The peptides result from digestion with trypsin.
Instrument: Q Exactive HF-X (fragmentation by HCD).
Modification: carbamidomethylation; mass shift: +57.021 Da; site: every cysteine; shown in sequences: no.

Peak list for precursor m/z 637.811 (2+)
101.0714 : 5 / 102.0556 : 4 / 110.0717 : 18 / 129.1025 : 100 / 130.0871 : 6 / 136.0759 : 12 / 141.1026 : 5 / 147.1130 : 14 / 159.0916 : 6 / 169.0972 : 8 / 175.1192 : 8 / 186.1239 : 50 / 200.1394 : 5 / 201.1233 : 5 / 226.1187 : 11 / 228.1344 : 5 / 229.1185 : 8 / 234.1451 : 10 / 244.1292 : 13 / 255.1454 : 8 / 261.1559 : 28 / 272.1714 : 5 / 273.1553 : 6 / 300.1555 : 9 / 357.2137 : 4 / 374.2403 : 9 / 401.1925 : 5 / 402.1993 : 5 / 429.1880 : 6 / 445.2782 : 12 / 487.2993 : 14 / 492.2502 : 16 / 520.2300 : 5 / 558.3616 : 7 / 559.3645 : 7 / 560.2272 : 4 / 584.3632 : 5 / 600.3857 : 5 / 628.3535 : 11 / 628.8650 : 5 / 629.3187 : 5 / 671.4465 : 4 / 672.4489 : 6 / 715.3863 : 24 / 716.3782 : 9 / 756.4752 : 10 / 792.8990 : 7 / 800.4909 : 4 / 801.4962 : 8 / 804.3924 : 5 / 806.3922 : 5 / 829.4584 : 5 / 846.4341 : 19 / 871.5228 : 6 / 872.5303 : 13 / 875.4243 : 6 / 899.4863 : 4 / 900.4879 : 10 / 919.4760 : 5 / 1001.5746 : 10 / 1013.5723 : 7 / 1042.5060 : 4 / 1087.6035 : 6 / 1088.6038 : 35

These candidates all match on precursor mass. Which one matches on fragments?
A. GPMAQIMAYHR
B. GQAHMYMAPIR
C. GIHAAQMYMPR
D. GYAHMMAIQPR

Result: D, GYAHMMAIQPR. Number of matched b and y ions: 1 for A, 1 for B, 2 for C and 7 for D.

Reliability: 99%
Explained peaks:
immonium Q	101.07
immonium H	110.07
immonium Y	136.08
y1+	175.12
y2-NH3+	255.15
y2+	272.17
a4+	401.19
b4+	429.19
y8++	492.25
b5+	560.23
y6+	715.39
y7+	846.43
Probable second peptide in the scan: GKSEAEILAINK (2+), giving y1+ 147.11, b2+ 186.12, y2+ 261.16, b3+ 273.16, y3+ 374.24, b4+ 402.20, y4+ 445.28, y5+ 558.36, y6+ 671.45, y7+ 800.49, y8+ 871.52, b9+ 899.49, y10+ 1087.60